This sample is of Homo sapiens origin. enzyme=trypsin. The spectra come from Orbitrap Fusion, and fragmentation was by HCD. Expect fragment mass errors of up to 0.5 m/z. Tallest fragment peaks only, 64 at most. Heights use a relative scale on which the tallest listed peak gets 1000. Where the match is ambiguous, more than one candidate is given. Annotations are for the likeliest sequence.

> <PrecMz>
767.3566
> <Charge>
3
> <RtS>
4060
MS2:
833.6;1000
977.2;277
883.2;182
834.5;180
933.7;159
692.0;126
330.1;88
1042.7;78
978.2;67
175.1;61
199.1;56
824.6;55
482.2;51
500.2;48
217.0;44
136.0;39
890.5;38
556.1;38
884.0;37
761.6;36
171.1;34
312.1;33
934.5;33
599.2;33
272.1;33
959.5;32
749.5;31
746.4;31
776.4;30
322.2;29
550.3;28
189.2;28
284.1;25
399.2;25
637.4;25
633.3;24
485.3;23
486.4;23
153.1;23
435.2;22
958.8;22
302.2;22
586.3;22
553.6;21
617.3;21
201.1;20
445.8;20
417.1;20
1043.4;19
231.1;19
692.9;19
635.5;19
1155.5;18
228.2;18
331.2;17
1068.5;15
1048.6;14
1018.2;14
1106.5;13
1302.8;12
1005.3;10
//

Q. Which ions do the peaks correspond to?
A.
ion	m/z
y1+ +R	175.1
y7+	890.5
y7++	445.8
y9+ +TD	1106.5
y11++ +FE	692.0
y12++ +D	749.5
y14++ +PA	833.6
y15++ +V	883.2
y16++ +T	933.7
y17++ +S	977.2
y18++ +M	1042.7
b2+ +ES	217.0
b4+ +MS	435.2
b2-H2O+	199.1
b3-H2O+	330.1
b6-H2O+	617.3
a2+	189.2

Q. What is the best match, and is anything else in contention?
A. ESMSTVPADFETDESVLMRR, probability 99%

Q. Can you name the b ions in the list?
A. b2 and b4.